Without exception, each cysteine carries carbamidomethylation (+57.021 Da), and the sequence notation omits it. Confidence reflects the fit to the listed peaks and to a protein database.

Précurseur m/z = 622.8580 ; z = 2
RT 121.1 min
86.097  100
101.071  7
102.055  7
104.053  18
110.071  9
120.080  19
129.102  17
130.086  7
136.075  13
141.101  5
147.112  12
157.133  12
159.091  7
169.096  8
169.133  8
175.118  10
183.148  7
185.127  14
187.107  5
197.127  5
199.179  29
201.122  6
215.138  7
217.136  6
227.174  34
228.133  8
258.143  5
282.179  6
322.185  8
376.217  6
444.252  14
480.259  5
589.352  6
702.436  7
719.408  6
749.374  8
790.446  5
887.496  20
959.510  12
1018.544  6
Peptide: LLMPALMVTAGK (prob. 99%)
Mods: none
Calculated monoisotopic mass: 1243.7032 Da
Matched intensity: 68%
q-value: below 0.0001
Interpreted peaks: 147.11 is y1 +K; 376.22 is y4 +TAG; 719.41 is y7 +LMV; 790.45 is y8 +A; 887.50 is y9 +P; 444.25 is y9(2+); 1018.54 is y10 +M; 227.17 is b2 +LL; 129.10 is y1-H2O; 130.09 is y1-NH3; 187.11 is y2-NH3; 258.14 is y3-NH3; 199.18 is a2; 141.10 is int PA-CO; 157.13 is int AL-CO; 169.10 is int PA; 185.13 is int AL; 201.12 is int VT; 282.18 is int PAL; 86.10 is immonium L/I; 104.05 is immonium M

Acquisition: Sample species: Sparus aurata. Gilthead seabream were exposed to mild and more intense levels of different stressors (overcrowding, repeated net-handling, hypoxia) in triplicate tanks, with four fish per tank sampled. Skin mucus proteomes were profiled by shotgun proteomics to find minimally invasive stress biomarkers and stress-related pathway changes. Skin mucus diluted, solubilised with DTT/EDTA buffer, cleaned up with a 2D clean-up kit, SP3 preparation, trypsin/LysC digestion; nanoLC C18 (50 cm) on Q Exactive, positive DDA top-10 HCD. Sample details: material: skin mucus; treatment: hypoxia. The protein sample was treated with trypsin for digestion. Source instrument: Q Exactive.